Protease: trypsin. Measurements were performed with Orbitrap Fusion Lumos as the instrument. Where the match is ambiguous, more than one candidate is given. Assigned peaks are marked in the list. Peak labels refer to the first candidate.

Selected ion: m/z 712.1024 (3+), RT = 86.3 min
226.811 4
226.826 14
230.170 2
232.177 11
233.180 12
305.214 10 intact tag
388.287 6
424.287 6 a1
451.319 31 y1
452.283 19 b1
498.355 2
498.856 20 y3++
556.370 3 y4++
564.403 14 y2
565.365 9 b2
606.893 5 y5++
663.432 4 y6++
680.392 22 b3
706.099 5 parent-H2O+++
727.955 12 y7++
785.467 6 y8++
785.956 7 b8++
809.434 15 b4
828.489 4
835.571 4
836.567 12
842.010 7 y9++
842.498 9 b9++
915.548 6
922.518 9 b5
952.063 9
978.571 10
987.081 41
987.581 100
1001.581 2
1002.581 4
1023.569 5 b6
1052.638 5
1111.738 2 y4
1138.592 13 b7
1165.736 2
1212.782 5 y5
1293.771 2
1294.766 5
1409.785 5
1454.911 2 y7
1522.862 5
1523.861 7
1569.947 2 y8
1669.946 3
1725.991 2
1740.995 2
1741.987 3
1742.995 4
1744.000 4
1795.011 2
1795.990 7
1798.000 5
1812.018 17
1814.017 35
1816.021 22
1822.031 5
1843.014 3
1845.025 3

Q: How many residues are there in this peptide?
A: Length: 10 residues.

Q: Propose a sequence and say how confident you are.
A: [TMTpro]-FIDELTDK[TMTpro]LK[TMTpro], 0.99

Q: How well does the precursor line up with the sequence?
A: The calculated m/z is 712.1028, so the error is -0.6 ppm.